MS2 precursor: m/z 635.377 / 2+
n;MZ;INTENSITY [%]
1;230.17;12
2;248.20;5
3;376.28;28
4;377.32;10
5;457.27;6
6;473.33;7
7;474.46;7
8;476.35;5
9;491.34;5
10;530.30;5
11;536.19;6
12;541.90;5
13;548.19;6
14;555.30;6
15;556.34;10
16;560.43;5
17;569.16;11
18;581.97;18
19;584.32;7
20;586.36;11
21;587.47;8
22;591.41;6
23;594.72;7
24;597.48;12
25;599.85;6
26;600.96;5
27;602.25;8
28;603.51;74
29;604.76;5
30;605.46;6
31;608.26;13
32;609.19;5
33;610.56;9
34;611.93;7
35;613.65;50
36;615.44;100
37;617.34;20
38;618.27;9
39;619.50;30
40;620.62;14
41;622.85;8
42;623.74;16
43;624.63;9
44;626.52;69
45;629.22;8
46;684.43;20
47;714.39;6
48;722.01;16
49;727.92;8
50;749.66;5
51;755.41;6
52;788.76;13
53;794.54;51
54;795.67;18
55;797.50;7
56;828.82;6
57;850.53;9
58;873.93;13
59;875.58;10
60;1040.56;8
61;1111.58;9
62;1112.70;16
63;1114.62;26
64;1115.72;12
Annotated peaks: 457.27: b3 | 556.34: b4 | 586.36: y6 | 626.52: prec-H2O 2+ | 684.43: b5 | 714.39: y7
Call: [TMT6plex]-GGLVQPGGSLR (30%)
Observed mass: 1268.739 Da

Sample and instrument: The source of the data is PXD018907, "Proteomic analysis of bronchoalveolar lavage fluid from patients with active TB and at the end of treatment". Taxonomy: Homo sapiens. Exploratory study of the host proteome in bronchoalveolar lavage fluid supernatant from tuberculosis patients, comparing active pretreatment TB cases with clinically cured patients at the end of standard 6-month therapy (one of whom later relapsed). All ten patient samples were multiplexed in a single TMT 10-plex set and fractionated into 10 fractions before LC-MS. Recorded for this sample: material: bronchoalveolar lavage fluid supernatant; mixed groups: active TB pretreatment and end of treatment in one TMT set; extract: albumin and IgG depleted, C18 StageTip fractionated peptides; fraction: fraction 6. Proteins were proteolysed with trypsin. The measurements used Orbitrap Fusion Lumos as the mass spectrometer and CID for fragmentation. MS2 resolution: low (0.5 m/z tolerance).